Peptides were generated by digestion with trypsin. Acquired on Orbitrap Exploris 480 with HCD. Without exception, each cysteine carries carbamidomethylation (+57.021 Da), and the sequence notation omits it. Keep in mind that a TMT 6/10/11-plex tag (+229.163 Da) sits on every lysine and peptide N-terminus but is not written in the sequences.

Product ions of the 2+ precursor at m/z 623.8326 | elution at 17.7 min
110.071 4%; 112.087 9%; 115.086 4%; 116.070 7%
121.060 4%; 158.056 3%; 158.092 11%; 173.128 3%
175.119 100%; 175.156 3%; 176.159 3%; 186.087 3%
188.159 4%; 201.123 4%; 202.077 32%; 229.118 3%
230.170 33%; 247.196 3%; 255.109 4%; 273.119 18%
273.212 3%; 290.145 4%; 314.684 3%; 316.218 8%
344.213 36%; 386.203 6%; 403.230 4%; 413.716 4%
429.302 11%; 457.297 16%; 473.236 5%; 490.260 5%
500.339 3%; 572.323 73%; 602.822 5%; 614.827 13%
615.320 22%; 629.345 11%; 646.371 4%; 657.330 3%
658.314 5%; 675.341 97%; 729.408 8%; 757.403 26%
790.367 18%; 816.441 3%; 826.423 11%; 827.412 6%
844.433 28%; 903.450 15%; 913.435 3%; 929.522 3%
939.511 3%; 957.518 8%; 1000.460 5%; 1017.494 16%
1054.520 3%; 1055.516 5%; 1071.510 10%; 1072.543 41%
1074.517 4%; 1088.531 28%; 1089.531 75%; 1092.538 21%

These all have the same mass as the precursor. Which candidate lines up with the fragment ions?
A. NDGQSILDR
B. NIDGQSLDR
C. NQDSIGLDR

Chosen: B (NIDGQSLDR). The b and y ion matches total 8 for A, 15 for B and 8 for C.

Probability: 99%
Annotation: immonium R-17 (112.087), y1-17 (158.092), int(SL-28) (173.128), y1 (175.119), int(GQ) (186.087), int(SL) (201.123), int(ID) (229.118), cleaved tag (230.170), y2-17 (273.119), y2 (290.145), a1 (316.218), b1 (344.213), y3-17 (386.203), y3 (403.230), a2 (429.302), b2 (457.297), y4-17 (473.236), y4 (490.260), b3 (572.323), precursor-18^2+ (614.827), precursor-17^2+ (615.320), b4 (629.345), y6-18 (657.330), y6-17 (658.314), y6 (675.341), a5 (729.408), b5 (757.403), y7 (790.367), a6 (816.441), b6-18 (826.423), b6-17 (827.412), b6 (844.433), y8 (903.450), a7 (929.522), b7-18 (939.511), b7 (957.518), b8-17 (1055.516), b8 (1072.543)